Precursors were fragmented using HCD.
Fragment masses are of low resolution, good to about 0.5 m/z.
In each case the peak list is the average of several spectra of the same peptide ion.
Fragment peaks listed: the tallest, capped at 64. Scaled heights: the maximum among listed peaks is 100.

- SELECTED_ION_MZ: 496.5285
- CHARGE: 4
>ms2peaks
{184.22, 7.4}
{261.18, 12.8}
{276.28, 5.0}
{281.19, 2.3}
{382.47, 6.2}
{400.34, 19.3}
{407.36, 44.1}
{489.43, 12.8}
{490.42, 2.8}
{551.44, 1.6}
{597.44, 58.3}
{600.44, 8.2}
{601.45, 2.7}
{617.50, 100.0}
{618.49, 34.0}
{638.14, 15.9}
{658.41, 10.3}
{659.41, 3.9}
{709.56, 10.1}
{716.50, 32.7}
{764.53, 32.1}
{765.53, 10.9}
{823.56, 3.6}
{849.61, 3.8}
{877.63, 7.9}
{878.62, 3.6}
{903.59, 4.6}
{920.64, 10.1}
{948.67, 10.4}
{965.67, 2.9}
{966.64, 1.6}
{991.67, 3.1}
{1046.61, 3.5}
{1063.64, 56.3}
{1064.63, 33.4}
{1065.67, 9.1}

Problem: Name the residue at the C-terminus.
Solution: R, arginine.

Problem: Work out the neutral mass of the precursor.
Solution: M = (m/z − 1.00728) × 4 = 1982.085 Da.

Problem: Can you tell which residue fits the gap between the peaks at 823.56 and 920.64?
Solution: They sit 97.08 apart, and that matches proline (P) (residue mass 97.05).

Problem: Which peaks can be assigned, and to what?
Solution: y3-H2O = 382.47; y3 = 400.34; b3 = 407.36; b5-NH3 = 600.44; b5-NH3 iso1 = 601.45; b5 = 617.50; b5 iso1 = 618.49; b11 2+ = 638.14; y6 = 709.56; y7 = 823.56; a7 = 849.61; b7 = 877.63; b7 iso1 = 878.62; y8-NH3 = 903.59; y8 = 920.64; b8 = 948.67; b9-NH3 = 1046.61; b9 = 1063.64; b9 iso1 = 1064.63

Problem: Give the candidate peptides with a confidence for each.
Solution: RIHPLPYADPNLPVQPR, 99%

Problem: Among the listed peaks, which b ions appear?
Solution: b3, b5, b7, b8, b9 and b11.

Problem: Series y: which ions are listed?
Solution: y3, y6, y7 and y8.

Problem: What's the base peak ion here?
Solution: For m/z 617.50, the assignment is b5: the first 5 residues (RIHPL), charge 1+.